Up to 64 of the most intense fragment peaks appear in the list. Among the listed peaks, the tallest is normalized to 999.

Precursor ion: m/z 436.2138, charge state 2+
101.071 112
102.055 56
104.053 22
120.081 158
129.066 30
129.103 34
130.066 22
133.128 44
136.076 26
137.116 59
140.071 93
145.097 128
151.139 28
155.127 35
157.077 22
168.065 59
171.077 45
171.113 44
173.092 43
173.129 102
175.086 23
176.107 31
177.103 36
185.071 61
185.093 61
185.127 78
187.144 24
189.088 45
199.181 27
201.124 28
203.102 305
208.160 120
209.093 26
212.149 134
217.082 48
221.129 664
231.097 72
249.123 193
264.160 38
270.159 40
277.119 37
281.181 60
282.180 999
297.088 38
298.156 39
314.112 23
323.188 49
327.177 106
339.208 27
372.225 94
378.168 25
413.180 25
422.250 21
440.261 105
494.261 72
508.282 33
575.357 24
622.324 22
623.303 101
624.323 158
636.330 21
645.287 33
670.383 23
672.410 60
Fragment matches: 185.127 = y1; 282.180 = y2; 494.261 = y4; 623.303 = y5; 249.123 = b2; 378.168 = b3; 221.129 = a2; 277.119 = FE internal; 102.055 = imm(E); 120.081 = imm(F)
Candidates, best first:
1. TFEPDPR[+10.0083] (confidence 90%)
Formula: C32[13C]6H56N6[15N]4O13 | Calculated mass: 870.4111 Da | Share of listed intensity explained: 44% | Source protein: Mitogen-activated protein kinase kinase kinase 6 (MAP3K6, O95382) | Stretches of unproven order: T1-F2, P4-D5

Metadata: Taxonomy: Homo sapiens. The digesting enzyme was trypsin. Recorded with HCD fragmentation (instrument: Q Exactive Plus).